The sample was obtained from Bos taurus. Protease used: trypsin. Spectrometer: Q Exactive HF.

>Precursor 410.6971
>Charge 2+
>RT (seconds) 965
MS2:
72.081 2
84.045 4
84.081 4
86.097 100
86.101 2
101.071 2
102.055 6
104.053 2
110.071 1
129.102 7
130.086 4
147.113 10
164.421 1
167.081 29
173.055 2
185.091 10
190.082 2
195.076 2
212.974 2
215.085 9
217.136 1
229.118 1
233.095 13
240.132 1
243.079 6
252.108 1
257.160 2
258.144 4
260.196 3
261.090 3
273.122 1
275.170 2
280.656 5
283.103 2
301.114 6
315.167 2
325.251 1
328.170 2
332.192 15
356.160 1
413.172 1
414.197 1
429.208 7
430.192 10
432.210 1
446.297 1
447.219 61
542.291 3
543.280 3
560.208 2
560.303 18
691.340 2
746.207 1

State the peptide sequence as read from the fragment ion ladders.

Since the precursor at m/z 410.6971 has charge 2+, its neutral mass is 819.380 Da.

Reading from the C-terminal end, the y series starts at water plus a proton (19.018):
y1 147.113: +128.095 = K
y2 275.170: +128.057 = Q
y3 332.192: +57.022 = G
y4 447.219: +115.027 = perhaps D
y5 560.303: +113.084 = L/I
y6 691.340: +131.037 = M
Delta (MH+ - last y): 129.05 = E

What the steps support is EML<gap 115.027>GQK; they leave the rest open. L is written for L/I.

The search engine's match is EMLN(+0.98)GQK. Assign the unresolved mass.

115.027: N(+0.98), 115.027 by calculation
The peptide's calculated mass is 819.380 Da.

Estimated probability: 99%
Interpreted peaks:
m/z 147.113: y1
m/z 275.170: y2
m/z 332.192: y3
m/z 447.219: y4
m/z 560.303: y5
m/z 280.656: y5^2
m/z 691.340: y6
m/z 261.090: b2
m/z 129.102: y1-H2O
m/z 130.086: y1-NH3
m/z 257.160: y2-H2O
m/z 258.144: y2-NH3
m/z 315.167: y3-NH3
m/z 429.208: y4-H2O
m/z 430.192: y4-NH3
m/z 543.280: y5-NH3
m/z 243.079: b2-H2O
m/z 356.160: b3-H2O
m/z 102.055: a1
m/z 233.095: a2
m/z 173.055: N(+0.98)G internal
m/z 229.118: LN(+0.98) internal
m/z 301.114: N(+0.98)GQ internal
m/z 414.197: LN(+0.98)GQ internal
m/z 84.045: Imm-E-H2O
m/z 84.081: Imm-K-NH3
m/z 86.097: Imm-L/I
m/z 101.071: Imm-Q
m/z 104.053: Imm-M